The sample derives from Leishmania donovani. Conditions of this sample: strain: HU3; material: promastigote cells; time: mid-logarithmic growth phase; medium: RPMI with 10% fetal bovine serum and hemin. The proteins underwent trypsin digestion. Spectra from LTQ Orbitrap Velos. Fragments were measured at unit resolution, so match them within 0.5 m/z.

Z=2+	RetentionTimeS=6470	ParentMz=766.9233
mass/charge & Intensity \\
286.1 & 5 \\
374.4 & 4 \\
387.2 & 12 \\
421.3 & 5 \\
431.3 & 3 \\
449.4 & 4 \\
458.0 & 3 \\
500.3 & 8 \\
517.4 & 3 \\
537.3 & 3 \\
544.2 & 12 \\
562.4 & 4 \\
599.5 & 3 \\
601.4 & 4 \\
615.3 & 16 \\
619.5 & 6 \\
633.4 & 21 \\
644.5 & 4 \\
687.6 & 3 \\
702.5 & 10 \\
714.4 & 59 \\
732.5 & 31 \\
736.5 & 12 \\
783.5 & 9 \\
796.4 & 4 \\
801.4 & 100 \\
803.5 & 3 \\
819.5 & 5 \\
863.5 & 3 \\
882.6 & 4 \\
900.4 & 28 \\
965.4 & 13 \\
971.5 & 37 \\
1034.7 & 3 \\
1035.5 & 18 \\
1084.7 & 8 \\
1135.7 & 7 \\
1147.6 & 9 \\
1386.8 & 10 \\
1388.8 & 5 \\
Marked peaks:
374.4,y3
714.4,y6
801.4,y7
900.4,y8
971.5,y9
1084.7,y10
286.1,b3
449.4,b4
562.4,b5
633.4,b6
732.5,b7
819.5,b8
1386.8,b13
599.5,y5-H2O
783.5,y7-H2O
882.6,y8-H2O
431.3,b4-H2O
544.2,b5-H2O
615.3,b6-H2O
421.3,a4
ID: LATYLAVSPDQVQK (confidence 99%)
Mods: none
Elemental formula: C69H113N17O22
Precursor mass error: +4.8 ppm
Intensity explained: 74%
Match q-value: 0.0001
Measured neutral mass: 1531.832 Da